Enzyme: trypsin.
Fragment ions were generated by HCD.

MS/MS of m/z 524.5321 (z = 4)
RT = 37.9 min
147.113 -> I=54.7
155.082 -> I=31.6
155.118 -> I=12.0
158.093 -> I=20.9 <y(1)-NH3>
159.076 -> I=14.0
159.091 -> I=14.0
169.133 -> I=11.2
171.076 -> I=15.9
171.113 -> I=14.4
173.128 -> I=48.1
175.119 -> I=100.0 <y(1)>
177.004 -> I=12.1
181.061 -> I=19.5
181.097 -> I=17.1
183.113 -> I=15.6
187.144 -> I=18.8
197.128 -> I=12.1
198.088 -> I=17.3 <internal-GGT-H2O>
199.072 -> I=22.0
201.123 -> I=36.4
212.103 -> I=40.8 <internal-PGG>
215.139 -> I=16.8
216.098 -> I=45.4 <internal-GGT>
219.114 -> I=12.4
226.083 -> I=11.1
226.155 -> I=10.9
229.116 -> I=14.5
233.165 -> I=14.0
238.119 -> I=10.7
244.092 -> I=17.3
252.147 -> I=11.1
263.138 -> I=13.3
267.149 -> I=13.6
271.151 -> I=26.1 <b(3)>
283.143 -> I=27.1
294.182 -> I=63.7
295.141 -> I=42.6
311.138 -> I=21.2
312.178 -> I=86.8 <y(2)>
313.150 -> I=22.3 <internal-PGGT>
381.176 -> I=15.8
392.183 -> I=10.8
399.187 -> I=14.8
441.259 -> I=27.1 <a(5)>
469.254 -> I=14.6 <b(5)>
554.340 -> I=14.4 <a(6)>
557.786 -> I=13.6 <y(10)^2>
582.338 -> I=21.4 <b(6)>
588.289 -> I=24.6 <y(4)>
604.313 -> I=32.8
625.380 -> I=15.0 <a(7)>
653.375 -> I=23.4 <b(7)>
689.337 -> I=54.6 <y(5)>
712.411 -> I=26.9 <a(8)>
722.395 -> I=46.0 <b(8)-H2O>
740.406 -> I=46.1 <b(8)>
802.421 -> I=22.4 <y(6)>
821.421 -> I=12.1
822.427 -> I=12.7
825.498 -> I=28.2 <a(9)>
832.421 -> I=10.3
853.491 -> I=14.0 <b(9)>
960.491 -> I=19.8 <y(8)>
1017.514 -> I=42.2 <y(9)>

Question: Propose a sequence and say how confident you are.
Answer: GGRPTLASLQPGGTITFEHR
Confidence in the match: very high, 99%

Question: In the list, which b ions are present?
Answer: b3, b5, b6, b7, b8 and b9.